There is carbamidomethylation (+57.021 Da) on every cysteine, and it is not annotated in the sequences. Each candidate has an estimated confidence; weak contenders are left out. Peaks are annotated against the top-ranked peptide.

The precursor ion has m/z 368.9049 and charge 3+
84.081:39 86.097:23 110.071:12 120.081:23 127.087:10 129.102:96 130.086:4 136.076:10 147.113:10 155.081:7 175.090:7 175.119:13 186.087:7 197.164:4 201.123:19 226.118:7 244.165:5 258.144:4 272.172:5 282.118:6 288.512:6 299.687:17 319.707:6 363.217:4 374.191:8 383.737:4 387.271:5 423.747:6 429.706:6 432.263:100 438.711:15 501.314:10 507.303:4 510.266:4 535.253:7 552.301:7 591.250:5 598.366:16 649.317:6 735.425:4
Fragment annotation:
* 175.12 = y1
* 272.17 = y2
* 319.71 = y5 2+
* 383.74 = y7 2+
* 432.26 = y8 2+
* 288.51 = y8 3+
* 423.75 = y8-NH3 2+
* 226.12 = int PGA
* 84.08 = imm(K-NH3)
* 86.10 = imm(L/I)
Suggested sequence: LKPGAPIRPR, 99%
Modifications: none
Error: +0.1 ppm
Probable second peptide in the scan: KLQHPNIVR, 3+, precursor 368.89. Ions: y3 387.27, y4 501.31, b4 507.30, y5 598.37, y6 735.43

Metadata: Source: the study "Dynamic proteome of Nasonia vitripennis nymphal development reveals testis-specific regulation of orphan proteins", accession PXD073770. The sample was taken from Nasonia vitripennis. Protein digestion was performed with trypsin. Analysis was carried out on Q Exactive HF.